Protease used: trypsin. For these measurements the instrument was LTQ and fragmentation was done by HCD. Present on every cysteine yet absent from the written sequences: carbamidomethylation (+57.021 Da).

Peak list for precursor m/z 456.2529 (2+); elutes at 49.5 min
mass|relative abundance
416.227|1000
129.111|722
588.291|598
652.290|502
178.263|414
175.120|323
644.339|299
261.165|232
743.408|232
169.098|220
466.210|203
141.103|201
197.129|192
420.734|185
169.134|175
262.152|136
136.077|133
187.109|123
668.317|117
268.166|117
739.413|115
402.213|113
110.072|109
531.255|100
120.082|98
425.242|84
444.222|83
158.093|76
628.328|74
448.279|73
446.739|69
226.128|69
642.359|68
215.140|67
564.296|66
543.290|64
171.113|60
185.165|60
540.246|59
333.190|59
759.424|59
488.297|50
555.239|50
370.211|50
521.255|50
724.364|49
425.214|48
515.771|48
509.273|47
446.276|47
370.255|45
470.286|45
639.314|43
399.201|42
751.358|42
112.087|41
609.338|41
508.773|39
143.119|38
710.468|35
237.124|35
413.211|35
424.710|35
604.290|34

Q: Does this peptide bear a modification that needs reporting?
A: No modification to report.

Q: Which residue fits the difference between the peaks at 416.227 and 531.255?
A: Difference 115.028, in line with aspartate (D) (residue mass 115.027).

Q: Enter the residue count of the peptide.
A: The peptide has 9 residues.

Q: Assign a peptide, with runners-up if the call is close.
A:
* APVLDPGSR: 99%

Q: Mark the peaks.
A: 416.23 y4 | 175.12 y1 | 644.34 y6 | 743.41 y7 | 169.10 b2 | 141.10 a2 | 420.73 y8^2 | 262.15 y2 | 268.17 b3 | 531.26 y5 | 425.24 internal PVLD | 158.09 y1-17 | 399.20 y4-17 | 112.09 Imm-R-17

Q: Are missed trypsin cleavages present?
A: None present.

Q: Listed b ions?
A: b2 and b3.

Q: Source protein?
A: Probable insertion sequence transposase protein (RHE_PD00124, Q8KL41), residues 247 to 255.

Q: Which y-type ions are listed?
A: y1, y2, y4, y5, y6, y7 and y8.